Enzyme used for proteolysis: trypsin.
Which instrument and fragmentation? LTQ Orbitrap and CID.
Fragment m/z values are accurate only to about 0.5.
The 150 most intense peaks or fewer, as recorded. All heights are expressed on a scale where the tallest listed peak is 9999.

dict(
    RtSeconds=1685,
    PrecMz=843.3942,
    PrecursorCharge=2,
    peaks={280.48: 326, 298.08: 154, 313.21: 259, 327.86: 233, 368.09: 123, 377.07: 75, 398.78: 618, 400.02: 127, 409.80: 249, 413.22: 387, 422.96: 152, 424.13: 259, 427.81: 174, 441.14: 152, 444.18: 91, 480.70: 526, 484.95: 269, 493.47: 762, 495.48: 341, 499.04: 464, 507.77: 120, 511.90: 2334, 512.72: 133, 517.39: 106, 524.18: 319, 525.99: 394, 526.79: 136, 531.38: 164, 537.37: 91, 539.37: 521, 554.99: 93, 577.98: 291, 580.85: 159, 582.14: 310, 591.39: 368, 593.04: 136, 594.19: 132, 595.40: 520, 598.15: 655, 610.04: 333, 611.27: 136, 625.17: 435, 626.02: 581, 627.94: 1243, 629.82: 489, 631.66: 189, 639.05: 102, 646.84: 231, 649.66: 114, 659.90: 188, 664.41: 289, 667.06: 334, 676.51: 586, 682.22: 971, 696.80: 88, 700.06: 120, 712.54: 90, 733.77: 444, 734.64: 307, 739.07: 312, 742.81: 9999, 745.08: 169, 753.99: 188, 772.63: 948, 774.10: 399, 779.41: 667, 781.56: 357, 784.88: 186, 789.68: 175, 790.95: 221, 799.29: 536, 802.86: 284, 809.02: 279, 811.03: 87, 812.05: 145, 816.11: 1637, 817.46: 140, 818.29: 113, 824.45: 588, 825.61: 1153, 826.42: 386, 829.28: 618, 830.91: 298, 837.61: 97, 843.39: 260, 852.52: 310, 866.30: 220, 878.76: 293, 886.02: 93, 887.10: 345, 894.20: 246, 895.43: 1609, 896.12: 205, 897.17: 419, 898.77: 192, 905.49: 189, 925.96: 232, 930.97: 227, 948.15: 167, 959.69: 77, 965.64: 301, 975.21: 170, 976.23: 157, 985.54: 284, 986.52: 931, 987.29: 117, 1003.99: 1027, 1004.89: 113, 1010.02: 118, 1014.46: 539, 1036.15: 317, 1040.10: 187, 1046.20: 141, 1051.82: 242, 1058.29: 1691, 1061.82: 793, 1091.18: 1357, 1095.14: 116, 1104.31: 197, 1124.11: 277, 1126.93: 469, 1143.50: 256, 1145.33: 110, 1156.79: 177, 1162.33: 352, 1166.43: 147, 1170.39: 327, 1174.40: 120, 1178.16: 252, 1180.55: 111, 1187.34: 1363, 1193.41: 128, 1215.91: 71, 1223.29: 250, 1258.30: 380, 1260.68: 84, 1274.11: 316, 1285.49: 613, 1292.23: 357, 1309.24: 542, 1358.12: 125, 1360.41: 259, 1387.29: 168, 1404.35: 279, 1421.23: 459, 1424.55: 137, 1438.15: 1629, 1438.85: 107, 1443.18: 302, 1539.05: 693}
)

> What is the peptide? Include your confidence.
SNPEAEYNVSAFETK
ID confidence: confident

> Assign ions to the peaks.
b4-H2O+	409.80
b5+	499.04
y4+	524.18
b6-H2O+	610.04
b6+	627.94
y6+	682.22
y13++	742.81
b7-NH3+	774.10
b8-H2O+	887.10
y8+	895.43
b9+	1003.99
b9+ isotope	1004.89
y9+	1058.29
b10+	1091.18
b11+	1162.33
y10-NH3+	1170.39
y10+	1187.34
y11+	1258.30
b12-NH3+	1292.23
b12+	1309.24
b13+	1438.15

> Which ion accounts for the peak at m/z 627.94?
At m/z 627.94: b6+, corresponding to the first 6 residues (SNPEAE), charge 1+.